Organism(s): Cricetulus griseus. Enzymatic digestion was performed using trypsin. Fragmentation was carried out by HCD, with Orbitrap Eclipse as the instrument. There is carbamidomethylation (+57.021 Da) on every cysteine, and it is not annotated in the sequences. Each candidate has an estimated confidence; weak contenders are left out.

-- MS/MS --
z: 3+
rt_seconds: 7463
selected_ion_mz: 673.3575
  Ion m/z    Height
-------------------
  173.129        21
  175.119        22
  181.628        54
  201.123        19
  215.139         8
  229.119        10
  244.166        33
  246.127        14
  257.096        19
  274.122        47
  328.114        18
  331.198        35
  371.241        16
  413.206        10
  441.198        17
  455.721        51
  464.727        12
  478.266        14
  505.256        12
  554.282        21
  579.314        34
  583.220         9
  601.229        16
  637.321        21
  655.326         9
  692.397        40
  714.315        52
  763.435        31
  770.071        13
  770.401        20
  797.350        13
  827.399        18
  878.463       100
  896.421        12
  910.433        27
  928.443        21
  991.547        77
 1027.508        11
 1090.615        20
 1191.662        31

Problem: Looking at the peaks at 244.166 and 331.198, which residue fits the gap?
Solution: Gap 87.032: serine (S), residue mass 87.032.

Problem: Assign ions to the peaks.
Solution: 244.166 is y2 +PK, 331.198 is y3 +S, 478.266 is y4 +F, 579.314 is y5 +T, 692.397 is y6 +I, 763.435 is y7 +A, 878.463 is y8 +D, 991.547 is y9 +L, 1090.615 is y10 +V, 1191.662 is y11 +T, 274.122 is b2 +LC, 601.229 is b5 +PDD, 714.315 is b6 +L, 827.399 is b7 +I, 928.443 is b8 +T, 1027.508 is b9 +V, 583.220 is b5-H2O, 910.433 is b8-H2O, 246.127 is a2, 173.129 is internal-TV-CO, 201.123 is internal-TV, 215.139 is internal-IT, 229.119 is internal-DL, 328.114 is internal-PDD, 441.198 is internal-PDDL, 554.282 is internal-PDDLI, 655.326 is internal-PDDLIT

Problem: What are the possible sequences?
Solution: LCPDDLITVLDAITFSPK, secure

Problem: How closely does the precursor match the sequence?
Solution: The error is +3.2 ppm, given a calculated m/z of 673.3553.

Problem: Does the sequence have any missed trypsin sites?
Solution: None present.

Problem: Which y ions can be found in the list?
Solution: y2, y3, y4, y5, y6, y7, y8, y9, y10 and y11.

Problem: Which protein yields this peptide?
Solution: Neuroblastoma-amplified sequence isoform X1 (Nbas, A0A9J7G9A5), residues 1874 to 1891.